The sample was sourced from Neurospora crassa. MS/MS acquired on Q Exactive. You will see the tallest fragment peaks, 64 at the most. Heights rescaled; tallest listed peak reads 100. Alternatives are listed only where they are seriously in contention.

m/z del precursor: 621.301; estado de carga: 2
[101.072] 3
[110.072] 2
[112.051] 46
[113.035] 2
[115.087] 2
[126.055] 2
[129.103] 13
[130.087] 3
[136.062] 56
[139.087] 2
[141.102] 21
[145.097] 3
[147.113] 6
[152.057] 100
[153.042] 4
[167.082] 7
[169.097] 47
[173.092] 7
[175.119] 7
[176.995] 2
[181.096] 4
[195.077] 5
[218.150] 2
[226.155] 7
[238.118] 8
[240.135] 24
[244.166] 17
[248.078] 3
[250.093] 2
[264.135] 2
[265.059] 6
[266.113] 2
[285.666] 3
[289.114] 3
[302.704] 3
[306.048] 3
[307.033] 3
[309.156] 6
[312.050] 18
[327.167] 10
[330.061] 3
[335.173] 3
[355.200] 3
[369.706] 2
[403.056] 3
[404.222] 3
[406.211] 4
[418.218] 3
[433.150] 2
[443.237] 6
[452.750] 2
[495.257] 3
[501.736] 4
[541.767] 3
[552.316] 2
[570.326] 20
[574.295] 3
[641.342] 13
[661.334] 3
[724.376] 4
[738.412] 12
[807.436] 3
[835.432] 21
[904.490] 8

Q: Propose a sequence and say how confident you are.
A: PAAPS(+79.97)PAPTQPK
Match probability: 99%

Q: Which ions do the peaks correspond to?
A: 169.097 (b2), 240.135 (b3), 141.102 (a2), 570.326 (y5), 244.166 (y2), 129.103 (y1-H2O), 738.412 (y7), 327.167 (internal PTQ), 904.490 (y9-H3PO4), 226.155 (y2-H2O), 309.156 (internal PTQ-H2O), 147.113 (y1), 501.736 (y9(2+)), 406.211 (b5-H3PO4), 130.087 (y1-NH3), 355.200 (y3-NH3), 807.436 (y8-H3PO4), 404.222 (y8-H3PO4(2+)), 574.295 (b7-H3PO4), 495.257 (internal PAPTQ), 101.072 (imm Q), 552.316 (y5-H2O), 452.750 (y9-H3PO4(2+)), 433.150 (internal APS(+79.97)P)

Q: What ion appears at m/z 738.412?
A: m/z 738.412 is identified as y7, representing the last 7 residues (PAPTQPK), charge 1+.

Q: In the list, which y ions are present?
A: y1, y2, y5, y7 and y9.